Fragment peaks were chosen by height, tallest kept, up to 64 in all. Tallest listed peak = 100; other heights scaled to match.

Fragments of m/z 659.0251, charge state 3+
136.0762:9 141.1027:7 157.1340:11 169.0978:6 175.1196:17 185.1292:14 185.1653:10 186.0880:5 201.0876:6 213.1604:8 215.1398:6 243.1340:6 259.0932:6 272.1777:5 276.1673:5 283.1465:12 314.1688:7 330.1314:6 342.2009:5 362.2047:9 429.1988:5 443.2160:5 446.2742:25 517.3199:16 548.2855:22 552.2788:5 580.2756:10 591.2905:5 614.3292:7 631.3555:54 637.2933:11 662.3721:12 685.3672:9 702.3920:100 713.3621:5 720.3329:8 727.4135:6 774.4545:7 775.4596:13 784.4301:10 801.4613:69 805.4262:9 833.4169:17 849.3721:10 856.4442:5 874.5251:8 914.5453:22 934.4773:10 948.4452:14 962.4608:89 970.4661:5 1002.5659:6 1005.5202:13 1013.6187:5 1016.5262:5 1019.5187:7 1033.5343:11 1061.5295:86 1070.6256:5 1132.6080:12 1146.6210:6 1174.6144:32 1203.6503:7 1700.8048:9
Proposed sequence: IEEAHGPVEVLVANAGITR 99%
Calculated monoisotopic mass: 1974.0534 Da
Precursor error: +0.0 ppm
Intensity explained: 69%
Backbone bonds with an ion: 13 of 18
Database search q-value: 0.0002
Organism: Streptomyces rimosus
Order taken from the database: I1-E2, E3-A4, P7-V8, N14-A15, G16-I17
Peaks accounted for:
m/z 175.12: y1
m/z 185.17: VL-CO internal
m/z 186.09: AN internal
m/z 201.09: EA internal
m/z 213.16: VL internal
m/z 215.14: a2
m/z 243.13: b2
m/z 259.09: EE internal
m/z 276.17: y2
m/z 330.13: EEA internal
m/z 342.20: EVL internal
m/z 443.22: b4
m/z 446.27: y4
m/z 552.28: a5
m/z 580.28: b5
m/z 614.33: y6-NH3
m/z 631.36: y6
m/z 637.29: b6
m/z 685.37: y7-NH3
m/z 702.39: y7
m/z 784.43: y8-NH3
m/z 801.46: y8
m/z 805.43: a8
m/z 833.42: b8
m/z 914.55: y9
m/z 962.46: b9
m/z 1013.62: y10
m/z 1033.53: a10
m/z 1061.53: b10
m/z 1146.62: a11
m/z 1174.61: b11

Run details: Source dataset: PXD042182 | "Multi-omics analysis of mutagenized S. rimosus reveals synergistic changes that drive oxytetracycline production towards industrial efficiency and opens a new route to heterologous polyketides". The biological source of the sample is Streptomyces rimosus subsp. rimosus. Sample details: material: cells. Cleaved with trypsin. Spectra from Q Exactive HF. Where isotope peaks gave a fragment's charge, it was converted to its singly charged m/z.